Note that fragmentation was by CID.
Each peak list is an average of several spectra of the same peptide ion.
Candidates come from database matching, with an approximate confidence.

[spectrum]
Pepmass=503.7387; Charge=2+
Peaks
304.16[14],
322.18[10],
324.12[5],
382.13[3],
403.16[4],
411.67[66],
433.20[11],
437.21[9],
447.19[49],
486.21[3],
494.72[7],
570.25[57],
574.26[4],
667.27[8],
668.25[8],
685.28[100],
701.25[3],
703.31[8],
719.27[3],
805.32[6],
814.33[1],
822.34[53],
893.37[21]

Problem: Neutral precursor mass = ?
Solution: Neutral mass: 1005.463 Da; formula: (m/z − 1.00728) × 2.

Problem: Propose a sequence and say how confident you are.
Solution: {"IAHDHEER": "99%"}

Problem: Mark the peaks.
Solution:
y2 304.16
y3 433.20
y4 570.25
y5 685.28
y6 822.34
y6++ 411.67
y7 893.37
y7++ 447.19
b3 322.18
b4 437.21
b5 574.26
b6 703.31
y5-H2O 667.27
y5-NH3 668.25
y6-NH3++ 403.16
b7-H2O 814.33
parent-H2O++ 494.72
int. AHD 324.12
int. DHE 382.13

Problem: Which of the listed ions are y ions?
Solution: y2, y3, y4, y5, y6 and y7.

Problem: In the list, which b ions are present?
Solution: b3, b4, b5 and b6.